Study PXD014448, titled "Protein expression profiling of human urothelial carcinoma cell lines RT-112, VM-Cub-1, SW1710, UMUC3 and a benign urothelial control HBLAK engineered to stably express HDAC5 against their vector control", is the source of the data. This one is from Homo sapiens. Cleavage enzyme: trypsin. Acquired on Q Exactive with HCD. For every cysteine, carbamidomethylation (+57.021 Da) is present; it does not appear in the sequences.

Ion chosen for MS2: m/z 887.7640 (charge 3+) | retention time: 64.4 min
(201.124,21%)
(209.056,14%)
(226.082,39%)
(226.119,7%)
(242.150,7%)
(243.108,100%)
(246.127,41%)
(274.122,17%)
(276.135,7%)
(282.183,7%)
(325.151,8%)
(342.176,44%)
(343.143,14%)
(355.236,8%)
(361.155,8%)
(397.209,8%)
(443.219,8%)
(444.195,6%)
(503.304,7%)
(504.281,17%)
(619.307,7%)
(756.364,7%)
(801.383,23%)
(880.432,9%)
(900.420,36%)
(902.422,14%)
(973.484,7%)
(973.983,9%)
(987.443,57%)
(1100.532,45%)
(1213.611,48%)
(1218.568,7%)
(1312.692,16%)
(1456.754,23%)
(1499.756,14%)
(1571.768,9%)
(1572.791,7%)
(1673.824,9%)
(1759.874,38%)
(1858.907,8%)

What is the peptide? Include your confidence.
NQVTCLSVSTDGSVLLSGSHDETVR 99%

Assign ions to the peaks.
201.124 (internal-VT) | 226.082 (b2-NH3) | 243.108 (b2) | 246.127 (internal-CL-CO) | 274.122 (internal-CL) | 325.151 (b3-NH3) | 342.176 (b3) | 343.143 (internal-VTC-H2O) | 361.155 (internal-VTC) | 443.219 (b4) | 504.281 (y4) | 619.307 (y5) | 756.364 (y6) | 880.432 (y17++) | 900.420 (y8) | 973.484 (y19++) | 973.983 (y19++ isotope) | 987.443 (y9) | 1100.532 (y10) | 1213.611 (y11) | 1312.692 (y12) | 1456.754 (y14) | 1571.768 (y15) | 1759.874 (y17) | 1858.907 (y18)

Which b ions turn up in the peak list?
b2, b3 and b4.